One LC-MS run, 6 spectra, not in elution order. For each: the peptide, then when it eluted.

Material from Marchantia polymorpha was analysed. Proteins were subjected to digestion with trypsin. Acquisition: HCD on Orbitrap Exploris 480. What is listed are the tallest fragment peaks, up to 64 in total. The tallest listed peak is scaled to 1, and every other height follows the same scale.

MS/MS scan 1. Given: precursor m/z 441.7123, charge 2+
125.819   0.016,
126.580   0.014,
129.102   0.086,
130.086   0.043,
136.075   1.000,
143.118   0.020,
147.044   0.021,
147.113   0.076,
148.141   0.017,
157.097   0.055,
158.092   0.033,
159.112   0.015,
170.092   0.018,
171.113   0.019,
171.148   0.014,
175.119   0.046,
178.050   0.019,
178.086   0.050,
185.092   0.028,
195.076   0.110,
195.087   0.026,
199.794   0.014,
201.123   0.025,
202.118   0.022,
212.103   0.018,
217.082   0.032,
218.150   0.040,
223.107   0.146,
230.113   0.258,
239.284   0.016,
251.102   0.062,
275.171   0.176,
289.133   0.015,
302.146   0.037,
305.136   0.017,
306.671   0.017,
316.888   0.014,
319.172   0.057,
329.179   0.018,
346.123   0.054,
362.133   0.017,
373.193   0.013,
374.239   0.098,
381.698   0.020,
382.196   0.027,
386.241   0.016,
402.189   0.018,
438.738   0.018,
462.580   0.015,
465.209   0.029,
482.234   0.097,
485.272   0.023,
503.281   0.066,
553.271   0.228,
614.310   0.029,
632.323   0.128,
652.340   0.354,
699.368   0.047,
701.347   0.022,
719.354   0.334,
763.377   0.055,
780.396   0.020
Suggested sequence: YSEEVGAK
Estimated confidence: 0.99
Matched peaks:
129.102  y1-H2O
130.086  y1-NH3
136.075  imm Y
147.113  y1
157.097  internal-VG
201.123  y2-NH3
217.082  internal-SE
218.150  y2
223.107  a2
251.102  b2
275.171  y3
346.123  internal-SEE
362.133  b3-H2O
374.239  y4
485.272  y5-H2O
503.281  y5
614.310  y6-H2O
632.323  y6
701.347  y7-H2O
719.354  y7
RT (min): 23.4

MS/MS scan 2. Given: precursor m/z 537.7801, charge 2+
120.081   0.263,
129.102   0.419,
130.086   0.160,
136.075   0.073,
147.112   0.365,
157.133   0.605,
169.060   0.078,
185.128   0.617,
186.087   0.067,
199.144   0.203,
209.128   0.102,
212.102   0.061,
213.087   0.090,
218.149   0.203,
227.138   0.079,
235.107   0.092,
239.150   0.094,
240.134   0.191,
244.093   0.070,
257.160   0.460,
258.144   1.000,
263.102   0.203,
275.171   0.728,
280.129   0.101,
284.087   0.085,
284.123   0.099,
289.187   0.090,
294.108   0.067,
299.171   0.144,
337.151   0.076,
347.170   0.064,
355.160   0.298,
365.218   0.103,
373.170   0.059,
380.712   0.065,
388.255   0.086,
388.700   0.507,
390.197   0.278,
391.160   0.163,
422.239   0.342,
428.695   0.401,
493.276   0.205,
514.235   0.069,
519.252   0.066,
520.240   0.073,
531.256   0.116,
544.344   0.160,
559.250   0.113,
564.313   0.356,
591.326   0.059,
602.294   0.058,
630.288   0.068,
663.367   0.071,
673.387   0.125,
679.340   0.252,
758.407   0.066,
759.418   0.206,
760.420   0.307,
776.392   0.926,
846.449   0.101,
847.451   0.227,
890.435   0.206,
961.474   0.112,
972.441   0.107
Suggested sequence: LANPDAAGFAK
Estimated confidence: 0.99
Matched peaks:
120.081  imm F
129.102  y1-H2O
130.086  y1-NH3
147.112  y1
157.133  a2
185.128  b2
186.087  internal-AN
212.102  internal-NP
213.087  internal-PD
218.149  y2
284.123  internal-PDA
299.171  b3
347.170  internal-AAGF
355.160  internal-PDAA
365.218  y3
388.700  y8++
422.239  y4
493.276  y5
559.250  internal-PDAAGF
564.313  y6
679.340  y7
776.392  y8
890.435  y9
961.474  y10
RT (min): 48.7

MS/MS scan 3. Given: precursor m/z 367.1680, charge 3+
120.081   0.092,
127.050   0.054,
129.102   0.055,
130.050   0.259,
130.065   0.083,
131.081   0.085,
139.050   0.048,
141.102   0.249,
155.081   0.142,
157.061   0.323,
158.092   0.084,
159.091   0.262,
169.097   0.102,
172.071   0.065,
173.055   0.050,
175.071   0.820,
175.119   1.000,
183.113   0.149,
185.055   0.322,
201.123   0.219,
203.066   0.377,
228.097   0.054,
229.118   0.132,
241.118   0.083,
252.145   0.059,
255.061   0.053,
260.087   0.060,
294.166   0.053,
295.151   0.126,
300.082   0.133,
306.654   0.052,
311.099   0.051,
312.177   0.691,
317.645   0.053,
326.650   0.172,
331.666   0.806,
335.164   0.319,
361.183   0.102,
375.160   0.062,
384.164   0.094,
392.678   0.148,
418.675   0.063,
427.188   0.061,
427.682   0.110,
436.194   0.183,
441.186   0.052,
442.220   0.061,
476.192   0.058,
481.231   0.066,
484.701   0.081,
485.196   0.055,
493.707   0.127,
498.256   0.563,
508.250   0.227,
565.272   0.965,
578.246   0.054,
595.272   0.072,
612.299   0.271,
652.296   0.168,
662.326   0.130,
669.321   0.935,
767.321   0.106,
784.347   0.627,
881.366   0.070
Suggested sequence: IDSDGNWHR
Estimated confidence: 0.99
Matched peaks:
158.092  y1-NH3
159.091  imm W
172.071  internal-GN
173.055  internal-DG
175.071  internal-DS-CO
175.119  y1
185.055  internal-DS-H2O
201.123  a2
203.066  internal-DS
229.118  b2
241.118  y3-NH3++
260.087  internal-SDG
294.166  y2-H2O
295.151  y2-NH3
306.654  y4++
312.177  y2
326.650  y5-NH3++
335.164  y5++
384.164  y6-NH3++
392.678  y6++
427.188  y7-H2O++
427.682  y7-NH3++
436.194  y7++
481.231  y3-NH3
484.701  y8-H2O++
485.196  y8-NH3++
493.707  y8++
498.256  y3
595.272  y4-NH3
612.299  y4
652.296  y5-NH3
669.321  y5
767.321  y6-NH3
784.347  y6
RT (min): 30.4

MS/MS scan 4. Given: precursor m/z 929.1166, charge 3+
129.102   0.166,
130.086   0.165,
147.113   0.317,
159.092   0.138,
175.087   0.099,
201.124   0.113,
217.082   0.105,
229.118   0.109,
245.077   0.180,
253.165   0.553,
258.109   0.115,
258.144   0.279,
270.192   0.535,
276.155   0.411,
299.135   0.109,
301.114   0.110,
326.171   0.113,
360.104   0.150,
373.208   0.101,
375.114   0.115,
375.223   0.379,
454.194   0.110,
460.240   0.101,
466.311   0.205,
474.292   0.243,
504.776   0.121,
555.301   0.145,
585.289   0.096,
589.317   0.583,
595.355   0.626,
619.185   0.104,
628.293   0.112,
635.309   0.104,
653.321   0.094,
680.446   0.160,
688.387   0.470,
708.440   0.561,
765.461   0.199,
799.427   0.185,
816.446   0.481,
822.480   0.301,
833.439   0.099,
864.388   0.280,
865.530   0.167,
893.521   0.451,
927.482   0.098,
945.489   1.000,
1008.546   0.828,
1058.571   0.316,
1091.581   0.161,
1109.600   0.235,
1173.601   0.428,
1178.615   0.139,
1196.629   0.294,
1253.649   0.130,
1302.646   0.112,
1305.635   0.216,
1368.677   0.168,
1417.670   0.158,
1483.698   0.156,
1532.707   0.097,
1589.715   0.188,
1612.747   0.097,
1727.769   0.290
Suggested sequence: LRPVEIGGADTSGDDEDIEQVDVVEK
Estimated confidence: 0.99
Matched peaks:
129.102  y1-H2O
130.086  y1-NH3
147.113  y1
201.124  internal-VE-CO
217.082  internal-DT
229.118  internal-VE
245.077  internal-DE
253.165  b2-NH3
258.109  internal-EQ
258.144  y2-H2O
270.192  b2
276.155  y2
301.114  internal-GGAD
326.171  internal-PVE
360.104  internal-DDE
375.114  internal-SGDD
375.223  y3
466.311  b4
474.292  y4
504.776  b10++
555.301  b11++
589.317  y5
595.355  b5
680.446  a6
688.387  y6
708.440  b6
765.461  b7
816.446  y7
822.480  b8
864.388  b17++
865.530  a9
893.521  b9
927.482  y8-H2O
945.489  y8
1008.546  b10
1058.571  y9
1091.581  b11-H2O
1109.600  b11
1173.601  y10
1178.615  b12-H2O
1196.629  b12
1253.649  b13
1302.646  y11
1368.677  b14
1417.670  y12
1483.698  b15
1532.707  y13
1589.715  y14
1612.747  b16
1727.769  b17
RT (min): 80.1

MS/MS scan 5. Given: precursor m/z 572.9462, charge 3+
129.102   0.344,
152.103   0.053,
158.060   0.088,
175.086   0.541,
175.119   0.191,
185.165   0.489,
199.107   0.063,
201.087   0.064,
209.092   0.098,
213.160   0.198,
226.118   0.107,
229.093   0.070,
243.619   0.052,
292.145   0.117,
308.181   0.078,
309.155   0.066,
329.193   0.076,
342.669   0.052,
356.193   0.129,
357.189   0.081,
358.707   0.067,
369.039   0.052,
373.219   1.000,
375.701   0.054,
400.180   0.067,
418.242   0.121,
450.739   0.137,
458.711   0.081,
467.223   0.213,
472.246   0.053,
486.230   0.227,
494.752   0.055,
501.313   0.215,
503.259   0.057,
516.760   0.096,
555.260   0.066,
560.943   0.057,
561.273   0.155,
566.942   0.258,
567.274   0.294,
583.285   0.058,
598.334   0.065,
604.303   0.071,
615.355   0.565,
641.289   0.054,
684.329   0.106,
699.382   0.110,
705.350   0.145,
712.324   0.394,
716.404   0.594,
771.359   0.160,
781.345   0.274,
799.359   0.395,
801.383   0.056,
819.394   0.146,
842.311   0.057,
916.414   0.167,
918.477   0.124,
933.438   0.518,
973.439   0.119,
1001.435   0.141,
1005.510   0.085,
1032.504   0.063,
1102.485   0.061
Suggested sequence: AEREPESW[+15.9949]TNKPTR
Estimated confidence: 0.90
Matched peaks:
175.119  y1
199.107  internal-PT
201.087  b2
243.619  b4++
292.145  b5++
308.181  y5++
329.193  a3
356.193  y3-NH3
357.189  b3
358.707  y6++
373.219  y3
400.180  b7++
450.739  y7-H2O++
486.230  b4
501.313  y4
503.259  y8++
566.942  parent-H2O+++
567.274  parent-NH3+++
583.285  b5
598.334  y5-NH3
615.355  y5
684.329  a6
699.382  y6-NH3
712.324  b6
716.404  y6
771.359  a7
781.345  b7-H2O
799.359  b7
918.477  y7
973.439  a8
1001.435  b8
1005.510  y8
1102.485  b9
RT (min): 21.2

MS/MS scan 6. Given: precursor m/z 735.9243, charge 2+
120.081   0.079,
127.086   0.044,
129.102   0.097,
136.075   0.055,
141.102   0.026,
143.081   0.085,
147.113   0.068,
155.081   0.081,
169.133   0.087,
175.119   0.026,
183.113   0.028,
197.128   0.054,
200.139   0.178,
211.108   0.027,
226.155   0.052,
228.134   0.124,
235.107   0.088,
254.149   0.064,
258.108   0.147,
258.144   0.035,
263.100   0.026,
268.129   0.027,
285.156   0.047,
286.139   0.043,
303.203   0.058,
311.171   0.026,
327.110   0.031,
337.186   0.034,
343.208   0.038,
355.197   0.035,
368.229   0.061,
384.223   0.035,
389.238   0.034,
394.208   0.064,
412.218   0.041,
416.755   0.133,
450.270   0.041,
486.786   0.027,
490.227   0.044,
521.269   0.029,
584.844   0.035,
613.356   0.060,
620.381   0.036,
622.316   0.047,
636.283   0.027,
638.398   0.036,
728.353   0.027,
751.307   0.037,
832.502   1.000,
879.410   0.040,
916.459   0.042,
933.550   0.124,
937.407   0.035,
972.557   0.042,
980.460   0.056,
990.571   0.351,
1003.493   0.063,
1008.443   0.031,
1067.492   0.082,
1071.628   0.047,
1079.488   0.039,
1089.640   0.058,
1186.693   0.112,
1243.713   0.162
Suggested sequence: NIGPVGTPPPVVAPR
Estimated confidence: 0.99
Matched peaks:
127.086  internal-GP-CO
155.081  internal-GP
169.133  internal-PV-CO
175.119  y1
197.128  internal-PV
200.139  a2
211.108  b2-NH3
228.134  b2
254.149  internal-GPV
258.144  internal-VGT
268.129  b3-NH3
285.156  b3
311.171  internal-GPVG
343.208  y3
355.197  internal-PVGT
368.229  y7++
416.755  y8++
486.786  y10-H2O++
521.269  b6-NH3
584.844  y12-H2O++
613.356  y13-H2O++
622.316  b7-NH3
638.398  y6
832.502  y8
933.550  y9
972.557  y10-H2O
990.571  y10
1071.628  y11-H2O
1089.640  y11
1186.693  y12
1243.713  y13
RT (min): 70.9